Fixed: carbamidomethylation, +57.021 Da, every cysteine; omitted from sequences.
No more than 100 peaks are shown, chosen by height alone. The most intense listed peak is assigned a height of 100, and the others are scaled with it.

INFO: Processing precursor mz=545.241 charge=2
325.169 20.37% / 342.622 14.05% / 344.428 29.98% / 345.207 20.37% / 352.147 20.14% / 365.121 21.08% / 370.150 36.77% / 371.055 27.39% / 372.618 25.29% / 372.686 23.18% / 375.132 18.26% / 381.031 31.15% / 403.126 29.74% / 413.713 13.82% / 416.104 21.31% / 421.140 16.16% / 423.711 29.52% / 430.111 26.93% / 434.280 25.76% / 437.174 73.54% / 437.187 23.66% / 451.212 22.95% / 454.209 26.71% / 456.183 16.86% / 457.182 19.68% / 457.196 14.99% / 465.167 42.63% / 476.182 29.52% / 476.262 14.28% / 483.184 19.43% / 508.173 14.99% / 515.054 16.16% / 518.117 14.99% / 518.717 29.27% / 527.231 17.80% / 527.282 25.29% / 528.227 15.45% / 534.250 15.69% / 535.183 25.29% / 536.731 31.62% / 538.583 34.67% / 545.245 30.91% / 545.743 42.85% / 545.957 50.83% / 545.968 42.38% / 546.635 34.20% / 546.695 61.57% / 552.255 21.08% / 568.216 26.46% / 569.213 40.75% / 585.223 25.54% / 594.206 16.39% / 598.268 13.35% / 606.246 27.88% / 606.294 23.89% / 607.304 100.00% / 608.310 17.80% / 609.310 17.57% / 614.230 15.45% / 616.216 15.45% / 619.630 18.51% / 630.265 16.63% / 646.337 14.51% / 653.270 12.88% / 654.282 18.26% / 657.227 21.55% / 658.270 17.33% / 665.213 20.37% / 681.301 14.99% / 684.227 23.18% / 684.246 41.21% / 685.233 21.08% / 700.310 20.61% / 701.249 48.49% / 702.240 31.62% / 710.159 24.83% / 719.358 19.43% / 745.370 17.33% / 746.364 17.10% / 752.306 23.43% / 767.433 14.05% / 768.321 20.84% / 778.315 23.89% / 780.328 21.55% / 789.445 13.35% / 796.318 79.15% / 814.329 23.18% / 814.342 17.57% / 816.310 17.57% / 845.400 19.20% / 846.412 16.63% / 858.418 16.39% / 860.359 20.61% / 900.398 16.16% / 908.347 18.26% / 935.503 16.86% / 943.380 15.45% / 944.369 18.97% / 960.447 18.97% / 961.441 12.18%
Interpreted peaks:
y6^2	372.686
b4-H2O	465.167
y4	476.262
b4	483.184
precursor-NH3^2	536.731
precursor^2	545.245
y5	607.304
y5 iso1	608.310
b5	614.230
b6	701.249
b7-H2O	796.318
b7	814.342
y7	845.400
b8	943.380
y8	960.447
What it could be:
1. EDTHMSLEK | high
Elemental formula: C44H72N12O18S | Calculated monoisotopic mass: 1088.4808 Da | Explained intensity: 20% | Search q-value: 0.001

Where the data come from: Experimental condition: organism: Macaca fascicularis; material: sperm. Peptides were generated by digestion with trypsin. Which instrument? timsTOF Pro.